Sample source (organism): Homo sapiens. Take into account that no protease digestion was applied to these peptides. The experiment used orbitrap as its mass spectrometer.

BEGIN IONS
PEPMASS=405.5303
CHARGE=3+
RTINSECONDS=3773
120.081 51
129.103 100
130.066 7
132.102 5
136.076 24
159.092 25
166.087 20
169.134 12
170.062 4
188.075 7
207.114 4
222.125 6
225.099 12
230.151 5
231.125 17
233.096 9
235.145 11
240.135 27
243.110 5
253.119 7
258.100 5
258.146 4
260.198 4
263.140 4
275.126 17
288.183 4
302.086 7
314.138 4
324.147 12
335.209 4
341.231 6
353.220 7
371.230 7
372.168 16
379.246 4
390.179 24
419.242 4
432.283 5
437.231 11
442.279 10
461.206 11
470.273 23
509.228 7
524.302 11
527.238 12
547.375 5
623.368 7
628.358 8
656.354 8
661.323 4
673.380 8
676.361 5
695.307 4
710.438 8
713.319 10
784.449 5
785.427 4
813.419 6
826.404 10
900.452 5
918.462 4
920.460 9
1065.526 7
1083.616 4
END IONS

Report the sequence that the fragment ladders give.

The uncharged mass of the precursor at m/z 405.5303 (3+) is 1213.569 Da.

From a start of water plus a proton (19.018), the y ions read from the C-terminal end:
y1 166.087: +147.069 = F
y2 253.119: +87.032 = S
y3 390.179: +137.060 = H
y4 527.238: +137.059 = H
y5 713.319: +186.081 = W
y6 826.404: +113.085 = L/I
Between the last y ion and the whole peptide (MH+): 388.17 = an unassigned stretch

So far the sequence reads [388.17]LWHHSF, with masses in place of the unread parts. Read L as L or I.

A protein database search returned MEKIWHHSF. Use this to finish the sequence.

388.17: MEK, 388.178 by calculation
The peptide's calculated mass is 1213.570 Da.

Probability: 99%
Assignments:
m/z 120.081: imm(F)
m/z 159.092: imm(W)
m/z 166.087: y1
m/z 233.096: a2
m/z 253.119: y2
m/z 353.220: internal EKI-H2O
m/z 371.230: internal EKI
m/z 372.168: y3-H2O
m/z 390.179: y3
m/z 437.231: internal IWH
m/z 461.206: internal WHH
m/z 509.228: y4-H2O
m/z 527.238: y4
m/z 695.307: y5-H2O
m/z 713.319: y5
m/z 826.404: y6
m/z 1065.526: y8-H2O